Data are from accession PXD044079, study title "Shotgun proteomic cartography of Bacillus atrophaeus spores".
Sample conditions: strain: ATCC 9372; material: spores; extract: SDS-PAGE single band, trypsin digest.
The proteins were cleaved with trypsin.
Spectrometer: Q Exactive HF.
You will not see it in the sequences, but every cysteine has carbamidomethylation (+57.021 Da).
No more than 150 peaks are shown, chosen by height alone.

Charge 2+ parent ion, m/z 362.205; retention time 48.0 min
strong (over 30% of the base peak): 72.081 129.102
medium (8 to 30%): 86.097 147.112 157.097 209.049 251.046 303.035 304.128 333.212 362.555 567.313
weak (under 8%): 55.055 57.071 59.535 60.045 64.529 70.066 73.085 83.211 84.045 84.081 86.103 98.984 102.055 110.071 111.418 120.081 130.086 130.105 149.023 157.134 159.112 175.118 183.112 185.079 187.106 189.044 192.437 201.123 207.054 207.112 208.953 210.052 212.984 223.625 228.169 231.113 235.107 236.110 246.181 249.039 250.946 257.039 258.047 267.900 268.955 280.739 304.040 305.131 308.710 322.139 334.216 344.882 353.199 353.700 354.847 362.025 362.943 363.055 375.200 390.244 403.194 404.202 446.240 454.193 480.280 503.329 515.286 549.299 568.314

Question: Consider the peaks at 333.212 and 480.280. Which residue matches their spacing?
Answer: The gap equals 147.068 and corresponds to phenylalanine (F), which has a residue mass of 147.068.

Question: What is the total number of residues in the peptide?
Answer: Peptide length = 7 residues.

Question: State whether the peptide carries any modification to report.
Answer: No, none.

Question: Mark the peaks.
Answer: y1 +K (147.112) | y2 +V (246.181) | y3 +S (333.212) | y4 +F (480.280) | y5 +S (567.313) | b2 +GV (157.097) | y1-NH3 (130.086) | y2-H2O (228.169) | y5-H2O (549.299) | a2 (129.102) | precursor-H2O 2+ (353.199) | internal-VS-CO (159.112) | internal-VS (187.106) | internal-SF-CO (207.112) | internal-SF (235.107) | internal-SFS-H2O (304.128) | internal-SFS (322.139) | immonium S (60.045) | immonium V (72.081) | immonium K-NH3 (84.081) | immonium F (120.081) | immonium V isotope (73.085) | a2 isotope (130.105) | internal-SF isotope (236.110) | internal-SFS-H2O isotope (305.131) | y3 isotope (334.216) | precursor-H2O 2+ isotope (353.700) | y5 isotope (568.314)

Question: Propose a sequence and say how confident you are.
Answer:
* GVSFSVK [99%]